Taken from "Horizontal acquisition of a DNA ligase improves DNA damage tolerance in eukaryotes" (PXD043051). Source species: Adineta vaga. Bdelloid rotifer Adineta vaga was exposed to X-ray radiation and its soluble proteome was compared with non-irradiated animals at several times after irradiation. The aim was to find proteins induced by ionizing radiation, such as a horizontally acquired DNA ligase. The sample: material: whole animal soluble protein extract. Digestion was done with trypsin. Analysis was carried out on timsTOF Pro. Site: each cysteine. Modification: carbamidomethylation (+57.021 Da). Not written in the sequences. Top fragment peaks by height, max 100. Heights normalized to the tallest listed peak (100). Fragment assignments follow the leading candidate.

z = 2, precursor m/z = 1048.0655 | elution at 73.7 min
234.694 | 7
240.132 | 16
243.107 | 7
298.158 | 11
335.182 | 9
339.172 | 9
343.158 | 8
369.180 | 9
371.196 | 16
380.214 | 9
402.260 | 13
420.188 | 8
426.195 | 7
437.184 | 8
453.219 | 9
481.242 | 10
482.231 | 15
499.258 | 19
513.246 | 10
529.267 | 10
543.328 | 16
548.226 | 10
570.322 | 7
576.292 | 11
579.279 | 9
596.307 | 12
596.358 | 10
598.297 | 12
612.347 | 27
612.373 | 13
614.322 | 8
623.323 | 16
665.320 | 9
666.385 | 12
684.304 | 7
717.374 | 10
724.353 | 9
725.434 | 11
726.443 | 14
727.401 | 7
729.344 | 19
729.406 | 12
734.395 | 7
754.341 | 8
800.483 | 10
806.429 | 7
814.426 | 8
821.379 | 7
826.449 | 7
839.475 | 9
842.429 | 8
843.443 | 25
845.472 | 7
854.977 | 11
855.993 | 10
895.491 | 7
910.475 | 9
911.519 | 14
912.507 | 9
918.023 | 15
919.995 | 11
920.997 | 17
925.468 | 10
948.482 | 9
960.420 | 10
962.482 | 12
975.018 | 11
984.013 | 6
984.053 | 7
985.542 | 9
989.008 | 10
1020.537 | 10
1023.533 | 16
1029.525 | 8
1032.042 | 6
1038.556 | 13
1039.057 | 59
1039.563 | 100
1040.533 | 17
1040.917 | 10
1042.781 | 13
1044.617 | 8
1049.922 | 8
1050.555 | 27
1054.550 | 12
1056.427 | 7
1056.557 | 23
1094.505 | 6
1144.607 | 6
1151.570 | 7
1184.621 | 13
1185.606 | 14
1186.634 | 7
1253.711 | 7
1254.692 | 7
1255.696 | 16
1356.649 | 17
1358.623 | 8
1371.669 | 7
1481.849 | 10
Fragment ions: 499.258 y(4), 612.347 y(5), 725.434 y(6), 911.519 y(7), 1039.563 y(8), 1253.711 y(10), 854.977 y(14)++, 614.322 b(5), 729.344 b(6), 842.429 b(7), 1056.557 b(9), 1184.621 b(10), 975.018 b(16)++, 482.231 y(4)-NH3, 910.475 y(15)-H2O++, 240.132 b(2)-H2O, 369.180 b(3)-H2O, 596.307 b(5)-H2O, 925.468 b(8)-H2O, 1038.556 b(9)-H2O, 1039.057 precursor-H2O++
Possible peptides:
#1 EKENIDITLQWLIQHSK	99%
Modifications: none
Elemental formula: C94H151N25O29
Precursor error: +2.6 ppm
Explained intensity: 34%
Backbone bonds with an ion: 10 of 16